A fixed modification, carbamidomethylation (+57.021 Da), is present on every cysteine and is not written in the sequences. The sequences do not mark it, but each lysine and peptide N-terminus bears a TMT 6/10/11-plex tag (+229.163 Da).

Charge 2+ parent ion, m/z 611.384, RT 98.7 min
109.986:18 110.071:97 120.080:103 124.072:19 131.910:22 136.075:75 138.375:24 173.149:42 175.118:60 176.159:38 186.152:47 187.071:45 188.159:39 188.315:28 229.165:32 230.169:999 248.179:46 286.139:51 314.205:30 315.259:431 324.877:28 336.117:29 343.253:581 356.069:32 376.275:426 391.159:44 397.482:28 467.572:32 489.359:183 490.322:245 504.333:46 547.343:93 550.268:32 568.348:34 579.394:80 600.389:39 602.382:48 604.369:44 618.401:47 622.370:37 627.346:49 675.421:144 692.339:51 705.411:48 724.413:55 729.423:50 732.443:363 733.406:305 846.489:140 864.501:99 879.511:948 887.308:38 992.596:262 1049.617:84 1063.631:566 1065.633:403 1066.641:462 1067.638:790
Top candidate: IFGGEIK
Estimated probability: 99%
Modified residues: only the fixed ones
Theoretical neutral mass: 1220.7535 Da
Intensity explained: 57%
Backbone bonds with an ion: 6 of 6
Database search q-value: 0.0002
Protein: Protein disulfide-isomerase (P4HB, A0ABI7YP54)
Ion assignments:
376.275 y(1)
489.359 y(2)
618.401 y(3)
675.421 y(4)
732.443 y(5)
879.511 y(6)
343.253 b(1)
490.322 b(2)
547.343 b(3)
604.369 b(4)
733.406 b(5)
846.489 b(6)
600.389 y(3)-H2O
315.259 a(1)
705.411 a(5)
602.382 p-H2O(2+)
187.071 GE internal
391.159 FGGE internal
120.080 imm. F
230.169 intact tag

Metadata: Origin (species): Felis catus. Recorded for this sample: material: kidney cortex. The proteins were cleaved with trypsin. Recorded on Orbitrap Fusion Lumos.